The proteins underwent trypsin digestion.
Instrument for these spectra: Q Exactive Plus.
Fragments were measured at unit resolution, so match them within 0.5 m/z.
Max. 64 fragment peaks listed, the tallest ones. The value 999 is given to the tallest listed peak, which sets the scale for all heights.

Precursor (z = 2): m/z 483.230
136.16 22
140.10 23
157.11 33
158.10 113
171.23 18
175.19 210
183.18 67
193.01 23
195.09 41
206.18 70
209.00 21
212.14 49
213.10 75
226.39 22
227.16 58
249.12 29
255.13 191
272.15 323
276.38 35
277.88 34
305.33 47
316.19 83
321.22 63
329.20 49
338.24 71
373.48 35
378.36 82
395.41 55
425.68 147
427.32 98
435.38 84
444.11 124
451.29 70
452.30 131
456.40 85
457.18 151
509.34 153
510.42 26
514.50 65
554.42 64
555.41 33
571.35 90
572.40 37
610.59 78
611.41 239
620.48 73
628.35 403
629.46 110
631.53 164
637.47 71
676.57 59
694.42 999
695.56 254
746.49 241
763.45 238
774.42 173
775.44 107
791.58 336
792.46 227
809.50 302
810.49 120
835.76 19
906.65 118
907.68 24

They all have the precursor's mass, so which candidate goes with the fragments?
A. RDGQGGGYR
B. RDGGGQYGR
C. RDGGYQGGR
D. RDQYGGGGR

A, sequence RDGQGGGYR.

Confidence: 99%
Ions assigned: 136.16: immonium Y, 157.11: y1-H2O, 158.10: y1-NH3, 175.19: y1, 255.13: b2-NH3, 272.15: b2, 321.22: y2-NH3, 329.20: b3, 338.24: y2, 395.41: y3, 452.30: y4, 457.18: b4, 509.34: y5, 510.42: y5 13C, 571.35: b6, 572.40: b6 13C, 611.41: b7-NH3, 628.35: b7, 629.46: b7 13C, 637.47: y6, 694.42: y7, 695.56: y7 13C, 763.45: a8, 774.42: b8-NH3, 775.44: b8-NH3 13C, 791.58: b8, 809.50: y8, 810.49: y8 13C